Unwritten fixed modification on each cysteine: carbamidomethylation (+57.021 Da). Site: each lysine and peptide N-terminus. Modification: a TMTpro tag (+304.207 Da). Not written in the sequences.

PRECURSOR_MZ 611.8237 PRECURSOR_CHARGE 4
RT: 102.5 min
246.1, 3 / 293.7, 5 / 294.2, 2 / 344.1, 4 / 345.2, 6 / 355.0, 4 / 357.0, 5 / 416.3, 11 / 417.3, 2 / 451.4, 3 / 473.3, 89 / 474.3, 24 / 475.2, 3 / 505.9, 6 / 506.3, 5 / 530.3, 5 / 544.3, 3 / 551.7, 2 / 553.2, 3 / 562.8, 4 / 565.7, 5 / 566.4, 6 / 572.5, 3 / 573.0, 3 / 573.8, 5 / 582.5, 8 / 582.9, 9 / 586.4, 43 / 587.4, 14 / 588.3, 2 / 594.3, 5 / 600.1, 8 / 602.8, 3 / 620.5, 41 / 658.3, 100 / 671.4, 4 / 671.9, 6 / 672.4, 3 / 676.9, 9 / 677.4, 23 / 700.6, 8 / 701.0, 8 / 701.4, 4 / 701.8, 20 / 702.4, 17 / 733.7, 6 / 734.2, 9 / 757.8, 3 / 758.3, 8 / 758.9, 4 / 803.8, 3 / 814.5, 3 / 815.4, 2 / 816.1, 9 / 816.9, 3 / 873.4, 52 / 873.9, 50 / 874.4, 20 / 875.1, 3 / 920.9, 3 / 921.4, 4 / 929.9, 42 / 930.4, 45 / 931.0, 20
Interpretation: AEELDHFAGQLDDIIGAVAR
Confidence in the match: 99%
Alternative assignments: none
Monoisotopic mass: 2443.2668 Da
Share of listed intensity explained: 39%
Backbone bonds with an ion: 8 of 19
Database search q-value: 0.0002
From protein: Aspartyl/glutamyl-tRNA(Asn/Gln) amidotransferase subunit C (gatC, A0A291QGV7)
Residues: 22-41
Protein's organism: Streptomyces formicae
Assignments:
246.1, 3 y2 / 293.7, 5 none / 294.2, 2 none / 344.1, 4 none / 345.2, 6 y3 / 355.0, 4 none / 357.0, 5 none / 416.3, 11 y4 / 417.3, 2 y4 iso1 / 451.4, 3 none / 473.3, 89 y5 / 474.3, 24 y5 iso1 / 475.2, 3 none / 505.9, 6 none / 506.3, 5 none / 530.3, 5 none / 544.3, 3 none / 551.7, 2 none / 553.2, 3 none / 562.8, 4 none / 565.7, 5 none / 566.4, 6 none / 572.5, 3 none / 573.0, 3 none / 573.8, 5 none / 582.5, 8 none / 582.9, 9 none / 586.4, 43 y6 / 587.4, 14 y6 iso1 / 588.3, 2 none / 594.3, 5 none / 600.1, 8 none / 602.8, 3 none / 620.5, 41 none / 658.3, 100 none / 671.4, 4 none / 671.9, 6 none / 672.4, 3 none / 676.9, 9 none / 677.4, 23 none / 700.6, 8 none / 701.0, 8 none / 701.4, 4 none / 701.8, 20 b10²⁺ / 702.4, 17 none / 733.7, 6 none / 734.2, 9 none / 757.8, 3 none / 758.3, 8 none / 758.9, 4 none / 803.8, 3 none / 814.5, 3 y8 / 815.4, 2 none / 816.1, 9 b12²⁺ / 816.9, 3 none / 873.4, 52 b13²⁺ / 873.9, 50 none / 874.4, 20 none / 875.1, 3 none / 920.9, 3 none / 921.4, 4 none / 929.9, 42 none / 930.4, 45 b14²⁺ / 931.0, 20 none

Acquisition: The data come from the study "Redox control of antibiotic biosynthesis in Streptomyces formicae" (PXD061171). The sample under study is from Streptomyces formicae. Sample conditions: material: whole-cell biomass; medium: SFM agar; time: 5 days growth. Peptides were produced with trypsin as the protease. Measured on Orbitrap Eclipse (CID). Fragment masses are of low resolution, good to about 0.5 m/z.